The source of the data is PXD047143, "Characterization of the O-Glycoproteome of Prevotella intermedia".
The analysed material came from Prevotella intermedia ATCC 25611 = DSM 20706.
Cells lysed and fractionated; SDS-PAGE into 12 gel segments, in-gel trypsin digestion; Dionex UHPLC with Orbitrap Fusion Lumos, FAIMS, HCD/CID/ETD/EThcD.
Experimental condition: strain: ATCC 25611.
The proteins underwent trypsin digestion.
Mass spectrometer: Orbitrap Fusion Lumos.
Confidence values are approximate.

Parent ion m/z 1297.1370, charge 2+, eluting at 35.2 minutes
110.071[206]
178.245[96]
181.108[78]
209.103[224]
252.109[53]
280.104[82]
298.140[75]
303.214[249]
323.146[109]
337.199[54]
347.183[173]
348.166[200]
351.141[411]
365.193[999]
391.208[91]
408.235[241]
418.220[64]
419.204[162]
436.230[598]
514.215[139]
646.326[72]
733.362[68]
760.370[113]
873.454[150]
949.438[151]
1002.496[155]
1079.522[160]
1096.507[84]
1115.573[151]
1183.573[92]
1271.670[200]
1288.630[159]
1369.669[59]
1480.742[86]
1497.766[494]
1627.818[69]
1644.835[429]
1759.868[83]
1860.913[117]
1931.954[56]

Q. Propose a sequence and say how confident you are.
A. LNHAPEATDFPEGVIELNNNDRK
Chance of being right: 99%

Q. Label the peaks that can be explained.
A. 303.214 = y2 | 646.326 = y5 | 760.370 = y6 | 873.454 = y7 | 1002.496 = y8 | 1115.573 = y9 | 1271.670 = y11 | 1497.766 = y13 | 1644.835 = y14 | 1759.868 = y15 | 1860.913 = y16 | 1931.954 = y17 | 1079.522 = y19++ | 1183.573 = y21++ | 365.193 = b3 | 436.230 = b4 | 733.362 = b7 | 949.438 = b9 | 1096.507 = b10 | 1480.742 = y13-NH3 | 1627.818 = y14-NH3 | 347.183 = b3-H2O | 348.166 = b3-NH3 | 418.220 = b4-H2O | 419.204 = b4-NH3 | 337.199 = a3 | 408.235 = a4 | 1288.630 = precursor-NH3++ | 181.108 = internal HA-CO | 209.103 = internal HA | 252.109 = internal NH | 298.140 = internal APE | 323.146 = internal NHA | 514.215 = internal PEATD | 110.071 = imm H

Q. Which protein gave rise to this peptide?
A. Peptidase (CLI71_03815, A0A2A6EGU5), residues 650 to 672 (shared; other genes: 10).

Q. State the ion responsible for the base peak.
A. The peak at m/z 365.193 belongs to b3, i.e. the first 3 residues (LNH), charge 1+.

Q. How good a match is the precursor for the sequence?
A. The calculated m/z comes out at 1297.1357, for an error of +1.0 ppm.